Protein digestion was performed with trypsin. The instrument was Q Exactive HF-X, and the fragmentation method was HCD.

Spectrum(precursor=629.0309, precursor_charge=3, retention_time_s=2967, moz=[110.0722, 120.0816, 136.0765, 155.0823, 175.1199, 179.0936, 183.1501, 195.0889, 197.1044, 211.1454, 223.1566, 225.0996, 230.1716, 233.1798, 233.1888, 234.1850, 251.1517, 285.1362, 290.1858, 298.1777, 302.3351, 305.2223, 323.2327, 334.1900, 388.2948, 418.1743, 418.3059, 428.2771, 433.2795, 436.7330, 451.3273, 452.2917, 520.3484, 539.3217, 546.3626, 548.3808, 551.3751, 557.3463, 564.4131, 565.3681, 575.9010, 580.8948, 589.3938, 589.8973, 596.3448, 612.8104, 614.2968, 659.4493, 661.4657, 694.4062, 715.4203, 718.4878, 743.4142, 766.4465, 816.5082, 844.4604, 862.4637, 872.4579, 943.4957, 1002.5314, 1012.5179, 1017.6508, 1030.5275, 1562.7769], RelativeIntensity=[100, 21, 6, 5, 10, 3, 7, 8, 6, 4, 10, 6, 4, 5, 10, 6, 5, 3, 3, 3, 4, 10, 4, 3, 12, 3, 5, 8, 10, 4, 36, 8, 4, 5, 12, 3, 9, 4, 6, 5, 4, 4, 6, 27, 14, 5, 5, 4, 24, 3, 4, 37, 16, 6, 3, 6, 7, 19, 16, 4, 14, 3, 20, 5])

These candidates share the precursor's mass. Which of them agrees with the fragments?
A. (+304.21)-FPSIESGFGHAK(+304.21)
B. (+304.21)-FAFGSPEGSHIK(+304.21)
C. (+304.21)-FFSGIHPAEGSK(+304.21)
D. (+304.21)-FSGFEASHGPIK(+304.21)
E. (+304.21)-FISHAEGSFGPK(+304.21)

(+304.21)-FSGFEASHGPIK(+304.21), candidate D. The number of matched b and y ions is 2 for A, 3 for B, 3 for C, 13 for D and 4 for E.

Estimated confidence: firm
Interpreted peaks:
- Imm-H, 110.07
- Imm-F, 120.08
- internal GP, 155.08
- internal PI-CO, 183.15
- internal HG, 195.09
- internal SH-CO, 197.10
- internal PI, 211.15
- internal SH, 225.10
- y5++, 428.28
- y1+, 451.33
- b1+, 452.29
- b2+, 539.32
- y2+, 564.41
- b3+, 596.34
- b9++, 612.81
- y3+, 661.47
- a4+, 715.42
- y4+, 718.49
- b4+, 743.41
- a5+, 844.46
- b5+, 872.46
- b6+, 943.50
- a7+, 1002.53
- b7-H2O+, 1012.52
- b7+, 1030.53